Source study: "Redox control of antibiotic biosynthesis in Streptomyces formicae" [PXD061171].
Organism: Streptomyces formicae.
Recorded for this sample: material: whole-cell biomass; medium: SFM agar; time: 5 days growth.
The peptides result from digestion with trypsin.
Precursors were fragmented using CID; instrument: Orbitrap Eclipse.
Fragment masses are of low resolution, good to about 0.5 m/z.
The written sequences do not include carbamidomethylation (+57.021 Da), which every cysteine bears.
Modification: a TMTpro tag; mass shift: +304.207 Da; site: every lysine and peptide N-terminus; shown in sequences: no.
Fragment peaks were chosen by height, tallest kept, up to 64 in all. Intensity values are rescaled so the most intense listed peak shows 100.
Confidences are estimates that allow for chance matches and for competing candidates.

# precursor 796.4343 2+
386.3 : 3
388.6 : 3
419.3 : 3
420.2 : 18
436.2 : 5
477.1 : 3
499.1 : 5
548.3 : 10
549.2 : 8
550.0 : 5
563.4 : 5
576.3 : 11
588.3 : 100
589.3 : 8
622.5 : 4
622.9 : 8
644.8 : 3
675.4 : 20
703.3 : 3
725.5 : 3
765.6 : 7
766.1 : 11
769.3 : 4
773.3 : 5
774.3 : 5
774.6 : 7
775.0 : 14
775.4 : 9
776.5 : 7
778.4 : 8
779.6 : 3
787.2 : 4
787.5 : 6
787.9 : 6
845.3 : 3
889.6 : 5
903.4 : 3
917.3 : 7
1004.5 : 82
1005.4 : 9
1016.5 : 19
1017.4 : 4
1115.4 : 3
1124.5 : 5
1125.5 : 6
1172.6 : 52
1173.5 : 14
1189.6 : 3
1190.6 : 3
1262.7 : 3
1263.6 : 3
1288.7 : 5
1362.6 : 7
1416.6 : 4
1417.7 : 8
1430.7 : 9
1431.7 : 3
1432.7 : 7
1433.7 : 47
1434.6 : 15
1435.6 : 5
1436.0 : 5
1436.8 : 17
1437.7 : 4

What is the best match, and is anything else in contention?
DGVVTLDGQVER (99%)

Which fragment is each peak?
386.3 y3-17
420.2 b1
477.1 b2
548.3 a3
576.3 b3
588.3 y5
589.3 y5 M+1
675.4 b4
703.3 y6
787.5 precursor-18^2
889.6 b6
1004.5 b7
1005.4 b7 M+1
1016.5 y9
1017.4 y9 M+1
1172.6 y11
1173.5 y11 M+1
1189.6 b9
1288.7 b10
1417.7 b11

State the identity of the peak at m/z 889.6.
m/z 889.6 represents b6, namely the first 6 residues (DGVVTL), charge 1+.